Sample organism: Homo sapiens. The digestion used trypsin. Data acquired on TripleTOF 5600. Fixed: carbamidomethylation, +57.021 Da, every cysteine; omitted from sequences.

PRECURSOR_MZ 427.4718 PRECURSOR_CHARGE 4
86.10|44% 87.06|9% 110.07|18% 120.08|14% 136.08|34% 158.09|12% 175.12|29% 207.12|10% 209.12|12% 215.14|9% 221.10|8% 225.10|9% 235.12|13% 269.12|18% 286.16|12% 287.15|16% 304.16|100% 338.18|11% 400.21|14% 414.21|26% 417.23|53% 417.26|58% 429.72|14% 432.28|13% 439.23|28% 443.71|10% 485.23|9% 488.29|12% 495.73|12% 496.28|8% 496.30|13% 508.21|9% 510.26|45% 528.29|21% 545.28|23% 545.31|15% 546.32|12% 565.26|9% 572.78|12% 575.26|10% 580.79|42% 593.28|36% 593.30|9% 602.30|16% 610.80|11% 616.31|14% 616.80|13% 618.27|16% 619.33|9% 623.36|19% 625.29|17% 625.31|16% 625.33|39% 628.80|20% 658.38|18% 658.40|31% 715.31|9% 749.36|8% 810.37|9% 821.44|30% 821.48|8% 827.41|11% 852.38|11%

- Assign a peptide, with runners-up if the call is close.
  NAEHSLPHYLGALER
Estimated confidence: 0.99
Alternatives: none close

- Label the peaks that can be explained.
  86.10: immonium L/I | 110.07: immonium H | 136.08: immonium Y | 158.09: a(2) | 175.12: y(1) | 209.12: y(3) 2+ | 286.16: y(2)-H2O | 304.16: y(2) | 443.71: b(8) 2+ | 488.29: y(4) | 528.29: y(9) 2+ | 545.31: y(5) | 572.78: b(10)-H2O 2+ | 619.33: y(11)-H2O 2+ | 658.40: y(6) | 749.36: b(7) | 821.44: y(7)